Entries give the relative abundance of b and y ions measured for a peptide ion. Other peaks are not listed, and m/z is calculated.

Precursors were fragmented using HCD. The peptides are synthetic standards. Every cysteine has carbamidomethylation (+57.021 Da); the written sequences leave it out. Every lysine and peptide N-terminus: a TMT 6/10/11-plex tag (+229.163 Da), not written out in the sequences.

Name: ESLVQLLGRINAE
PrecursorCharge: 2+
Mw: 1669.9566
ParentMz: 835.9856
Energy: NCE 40
data:
  359.213: 65  # b1
  446.245: 94  # b2
  559.329: 90  # b3
  613.377: 11  # b9 2+
  658.397: 81  # b4
  772.431: 18  # y7
  786.456: 100  # b5
  885.515: 13  # y8
  899.540: 44  # b6
  1012.624: 13  # b7
  1112.642: 18  # y10
  1225.747: 11  # b9
  1312.758: 22  # y12

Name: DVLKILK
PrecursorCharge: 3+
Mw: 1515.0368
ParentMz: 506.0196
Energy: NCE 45
data:
  345.197: 100  # b1
  376.276: 65  # y1
  444.266: 49  # b2
  457.807: 49  # b4 2+
  480.355: 15  # y4 2+
  489.360: 63  # y2
  514.349: 29  # b5 2+
  536.897: 17  # y5 2+
  557.350: 37  # b3
  570.891: 10  # b6 2+
  586.431: 30  # y6 2+
  602.444: 49  # y3
  914.608: 5  # b4

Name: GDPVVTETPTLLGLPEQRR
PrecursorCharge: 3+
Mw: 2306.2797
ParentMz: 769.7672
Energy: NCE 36
data:
  175.119: 22  # y1
  230.143: 17  # y3 2+
  287.192: 4  # b1
  331.220: 2  # y2
  343.191: 9  # y5 2+
  399.732: 12  # y6 2+
  402.219: 88  # b2
  428.243: 5  # y7 2+
  459.279: 7  # y3
  484.785: 5  # y8 2+
  499.271: 9  # b3
  541.327: 4  # y9 2+
  598.340: 40  # b4
  640.378: 23  # y11 2+
  685.374: 16  # y5
  690.902: 26  # y12 2+
  697.408: 37  # b5
  755.422: 24  # y13 2+
  798.456: 16  # y6
  805.947: 6  # y14 2+
  855.480: 22  # y7
  905.015: 2  # y16 2+
  927.498: 28  # b7
  953.541: 100  # y17 2+
  968.564: 9  # y8
  1011.055: 2  # y18 2+
  1028.546: 31  # b8
  1067.091: 6  # b18 2+
  1081.648: 3  # y9
  1182.695: 4  # y10
  1226.647: 5  # b10
  1279.748: 13  # y11
  1339.731: 3  # b11
  1380.796: 3  # y12
  1452.815: 1  # b12
  1509.836: 3  # y13
  1610.886: 1  # y14
  1622.920: 1  # b14

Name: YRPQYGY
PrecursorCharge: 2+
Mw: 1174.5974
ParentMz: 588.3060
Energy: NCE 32
data:
  182.081: 65  # y1
  239.103: 63  # y2
  387.727: 78  # b4 2+
  402.166: 27  # y3
  469.258: 57  # b5 2+
  497.769: 100  # b6 2+
  549.335: 27  # b2
  627.277: 41  # y5
  646.387: 27  # b3
  774.446: 51  # b4
  937.509: 14  # b5
  994.531: 22  # b6

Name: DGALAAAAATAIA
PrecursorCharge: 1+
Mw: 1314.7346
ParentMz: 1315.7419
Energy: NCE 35
data:
  345.197: 79  # b1
  402.219: 12  # b2
  473.256: 56  # b3
  586.340: 72  # b4
  657.377: 100  # b5
  728.414: 96  # b6
  799.451: 91  # b7
  870.488: 63  # b8
  941.525: 37  # b9
  1042.573: 18  # b10
  1113.610: 9  # b11